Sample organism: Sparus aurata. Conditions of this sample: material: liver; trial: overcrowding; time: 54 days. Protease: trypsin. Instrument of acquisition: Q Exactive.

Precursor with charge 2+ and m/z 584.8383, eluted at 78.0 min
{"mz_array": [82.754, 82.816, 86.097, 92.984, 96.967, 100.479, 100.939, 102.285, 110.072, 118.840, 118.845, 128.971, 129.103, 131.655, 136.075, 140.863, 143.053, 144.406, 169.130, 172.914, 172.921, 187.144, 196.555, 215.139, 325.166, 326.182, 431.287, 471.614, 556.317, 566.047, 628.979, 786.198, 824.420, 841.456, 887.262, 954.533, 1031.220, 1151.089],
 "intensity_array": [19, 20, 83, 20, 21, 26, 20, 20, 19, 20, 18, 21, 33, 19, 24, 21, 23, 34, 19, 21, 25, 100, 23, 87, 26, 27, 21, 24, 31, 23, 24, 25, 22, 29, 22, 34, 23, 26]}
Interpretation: TIIGIDVNPAR, strong, 90%
Mods: none; Formula: C51H89N15O16; Error: +0.7 ppm; Share of listed intensity explained: 38%; Protein's organism: Sparus aurata
Fragment ions: L/I immonium = 86.097, a2+ = 187.144, b2+ = 215.139, y3-NH3+ = 326.182, y5+ = 556.317, y8-NH3+ = 824.420, y8+ = 841.456, y9+ = 954.533